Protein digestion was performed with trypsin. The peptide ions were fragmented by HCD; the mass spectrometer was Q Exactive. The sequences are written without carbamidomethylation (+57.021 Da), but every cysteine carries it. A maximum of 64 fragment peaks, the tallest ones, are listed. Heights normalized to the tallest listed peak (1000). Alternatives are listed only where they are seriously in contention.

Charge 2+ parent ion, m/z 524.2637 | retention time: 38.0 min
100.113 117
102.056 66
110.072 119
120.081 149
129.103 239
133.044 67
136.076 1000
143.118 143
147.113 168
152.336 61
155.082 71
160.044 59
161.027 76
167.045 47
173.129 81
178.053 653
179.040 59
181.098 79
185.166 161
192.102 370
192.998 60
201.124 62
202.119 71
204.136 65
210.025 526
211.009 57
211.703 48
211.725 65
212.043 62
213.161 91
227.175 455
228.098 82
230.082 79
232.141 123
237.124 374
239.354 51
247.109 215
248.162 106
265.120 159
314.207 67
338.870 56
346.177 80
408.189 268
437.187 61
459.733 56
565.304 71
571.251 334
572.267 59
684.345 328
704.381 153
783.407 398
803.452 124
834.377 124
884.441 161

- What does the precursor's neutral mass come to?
  1046.513 Da = 2 × (m/z − 1.00728).

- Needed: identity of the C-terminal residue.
  K, that is, lysine.

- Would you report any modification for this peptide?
  No, none.

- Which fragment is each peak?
  y(1) +K 147.113, y(2) +T 248.162, y(3) +C 408.189, y(4) +Y 571.251, y(5) +L 684.345, y(6) +V 783.407, y(7) +T 884.441, b(2) +YT 265.120, y(1)-H2O 129.103, b(2)-H2O 247.109, b(3)-H2O 346.177, a(2) 237.124, internal TV-CO 173.129, internal VL-CO 185.166, internal TV 201.124, internal VL 213.161, internal TVL 314.207, internal LYC 437.187, immonium C(cam) 133.044, immonium Y 136.076

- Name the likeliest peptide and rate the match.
  YTVLYCTK (confidence 0.99)

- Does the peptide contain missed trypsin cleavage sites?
  Zero missed sites.

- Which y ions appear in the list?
  y1, y2, y3, y4, y5, y6 and y7.

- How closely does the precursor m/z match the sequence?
  The error is +2.1 ppm, given a calculated m/z of 524.2626.